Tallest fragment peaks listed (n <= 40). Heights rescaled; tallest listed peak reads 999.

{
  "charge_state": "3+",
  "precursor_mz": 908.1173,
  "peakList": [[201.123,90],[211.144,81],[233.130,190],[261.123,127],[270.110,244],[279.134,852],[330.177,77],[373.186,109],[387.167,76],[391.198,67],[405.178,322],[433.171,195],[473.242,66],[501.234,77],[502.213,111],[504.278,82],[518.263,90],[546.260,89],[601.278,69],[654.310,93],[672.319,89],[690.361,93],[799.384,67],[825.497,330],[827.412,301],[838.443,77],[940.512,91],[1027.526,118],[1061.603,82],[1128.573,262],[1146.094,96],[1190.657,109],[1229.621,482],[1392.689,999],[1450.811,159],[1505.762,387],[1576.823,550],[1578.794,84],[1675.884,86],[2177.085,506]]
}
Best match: DGPYITAEEAVAIYTTTVHWLESR [near certain, 99%]
Mods: none
Theoretical neutral mass: 2721.3286 Da
Matched intensity: 68%
Backbone bonds with an ion: 14 of 23
Protein's organism: Danio rerio
Precursor neutral mass: 2721.330 Da
Fragment matches: 201.123 internal TV, 233.130 internal PY-CO, 261.123 internal PY, 270.110 b3, 373.186 y3-H2O, 391.198 y3, 405.178 a4, 433.171 b4, 504.278 y4, 518.263 a5, 546.260 b5, 690.361 y5, 827.412 y6, 838.443 y14^2, 1027.526 y8, 1128.573 y9, 1229.621 y10, 1392.689 y11, 1505.762 y12, 1576.823 y13, 1675.884 y14, 2177.085 y19

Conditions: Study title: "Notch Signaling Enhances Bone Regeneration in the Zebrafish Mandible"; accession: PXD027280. Taxon: Danio rerio. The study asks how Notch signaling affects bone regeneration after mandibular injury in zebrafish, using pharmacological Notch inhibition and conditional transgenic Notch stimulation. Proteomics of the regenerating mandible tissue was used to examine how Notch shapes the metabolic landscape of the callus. Sample details: material: regenerating mandible tissue. Digestion was done with trypsin. The mass spectrometer used for acquisition was Q Exactive HF. Peaks come from MaxQuant's processed lists, in which most multiply charged fragments are given as 1+.